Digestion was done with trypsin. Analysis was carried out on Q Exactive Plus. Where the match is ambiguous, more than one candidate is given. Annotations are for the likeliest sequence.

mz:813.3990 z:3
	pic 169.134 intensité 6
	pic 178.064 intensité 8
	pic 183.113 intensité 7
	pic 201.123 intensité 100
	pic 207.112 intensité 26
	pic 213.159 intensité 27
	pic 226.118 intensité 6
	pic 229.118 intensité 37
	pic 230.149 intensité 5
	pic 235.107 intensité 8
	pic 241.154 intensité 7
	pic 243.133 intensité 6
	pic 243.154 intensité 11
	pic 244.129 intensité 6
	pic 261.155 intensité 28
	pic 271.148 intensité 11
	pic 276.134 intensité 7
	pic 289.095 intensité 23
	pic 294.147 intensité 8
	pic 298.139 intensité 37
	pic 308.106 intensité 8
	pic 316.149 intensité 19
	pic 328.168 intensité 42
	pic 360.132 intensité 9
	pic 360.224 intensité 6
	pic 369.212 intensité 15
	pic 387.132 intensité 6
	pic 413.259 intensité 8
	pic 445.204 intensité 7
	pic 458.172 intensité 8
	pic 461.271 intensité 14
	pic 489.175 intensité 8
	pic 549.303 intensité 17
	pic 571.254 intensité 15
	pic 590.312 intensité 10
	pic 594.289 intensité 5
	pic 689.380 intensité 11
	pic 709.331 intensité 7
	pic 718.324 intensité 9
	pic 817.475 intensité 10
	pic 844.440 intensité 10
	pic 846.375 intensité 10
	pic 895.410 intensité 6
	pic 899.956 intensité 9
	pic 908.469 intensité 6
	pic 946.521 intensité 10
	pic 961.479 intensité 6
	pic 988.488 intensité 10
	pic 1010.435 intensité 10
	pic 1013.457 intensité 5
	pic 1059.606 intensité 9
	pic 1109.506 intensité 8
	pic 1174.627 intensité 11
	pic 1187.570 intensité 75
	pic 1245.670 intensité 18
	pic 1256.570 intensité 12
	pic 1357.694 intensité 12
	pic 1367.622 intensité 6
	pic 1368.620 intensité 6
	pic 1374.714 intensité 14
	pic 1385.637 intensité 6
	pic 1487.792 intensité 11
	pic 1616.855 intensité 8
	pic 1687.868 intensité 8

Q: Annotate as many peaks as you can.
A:
mz,ion
201.123,a2
207.112,int(SF-CO)
229.118,b2
235.107,int(SF)
243.133,int(EL)
244.129,y2-NH3
261.155,y2
289.095,int(C[Carbamidomethyl]Q)
298.139,b3-H2O
308.106,int(FC[Carbamidomethyl])
316.149,b3
360.132,int(C[Carbamidomethyl]QA)
360.224,y3
445.204,b4-H2O
461.271,y4
489.175,int(C[Carbamidomethyl]QAE)
590.312,y5
689.380,y6
817.475,y7
844.440,y15++
899.956,y16-NH3++
908.469,y16++
946.521,y8
988.488,y17++
1059.606,y9
1174.627,y10
1245.670,y11
1357.694,y12-NH3
1374.714,y12
1487.792,y13
1616.855,y14
1687.868,y15

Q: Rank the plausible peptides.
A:
* DLSFC[Carbamidomethyl]QAELEADLEKVETVNK: near certain

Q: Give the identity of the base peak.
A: The identity of the m/z 201.123 peak is a2: the first 2 residues (DL), charge 1+, minus CO.

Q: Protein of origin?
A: Sorbin and SH3 domain-containing protein 1 (Sorbs1, Q62417), residues 374 to 394.

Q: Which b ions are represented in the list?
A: b2 and b3.